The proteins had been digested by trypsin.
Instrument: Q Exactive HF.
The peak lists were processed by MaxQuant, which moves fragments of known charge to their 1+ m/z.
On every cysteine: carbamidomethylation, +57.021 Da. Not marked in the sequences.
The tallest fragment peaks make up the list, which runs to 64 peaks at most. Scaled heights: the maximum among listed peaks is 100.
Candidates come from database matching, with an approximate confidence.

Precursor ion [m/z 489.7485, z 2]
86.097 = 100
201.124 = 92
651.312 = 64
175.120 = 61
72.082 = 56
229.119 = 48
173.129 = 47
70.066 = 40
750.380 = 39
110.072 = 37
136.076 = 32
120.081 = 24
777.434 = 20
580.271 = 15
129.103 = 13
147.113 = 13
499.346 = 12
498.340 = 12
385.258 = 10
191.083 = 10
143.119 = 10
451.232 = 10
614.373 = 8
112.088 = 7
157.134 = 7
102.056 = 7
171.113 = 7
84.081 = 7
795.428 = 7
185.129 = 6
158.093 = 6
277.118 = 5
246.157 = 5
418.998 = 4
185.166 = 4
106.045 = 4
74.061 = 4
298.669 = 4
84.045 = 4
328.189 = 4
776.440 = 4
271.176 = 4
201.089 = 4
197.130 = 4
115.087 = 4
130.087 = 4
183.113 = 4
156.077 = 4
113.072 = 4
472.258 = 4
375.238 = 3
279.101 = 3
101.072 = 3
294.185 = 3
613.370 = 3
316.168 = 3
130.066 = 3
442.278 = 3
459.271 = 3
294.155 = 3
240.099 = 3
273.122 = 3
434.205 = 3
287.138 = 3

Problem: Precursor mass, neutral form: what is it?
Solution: 977.482 Da. Working: subtract the proton mass 1.00728 from the m/z, then multiply by 2.

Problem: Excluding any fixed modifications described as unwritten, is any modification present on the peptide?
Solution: Modifications to report: none.

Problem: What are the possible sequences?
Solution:
- DLVAEFER	firm, 99%

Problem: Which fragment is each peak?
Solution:
V immonium	72.08
E-18 immonium	84.05
L/I immonium	86.10
E immonium	102.06
R-17 immonium	112.09
F immonium	120.08
int VA-28	143.12
y1-17	158.09
int VA	171.11
y1	175.12
int AE	201.09
a2	201.12
b2	229.12
int EF	277.12
y2-17	287.14
b3	328.19
y3-17	434.21
y3	451.23
y4	580.27
y5	651.31
y6	750.38

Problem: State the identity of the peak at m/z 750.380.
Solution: The ion observed at m/z 750.380 is y6. It represents the last 6 residues (VAEFER), charge 1+.

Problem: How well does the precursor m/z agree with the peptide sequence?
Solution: The error is +0.6 ppm, given a calculated m/z of 489.7482.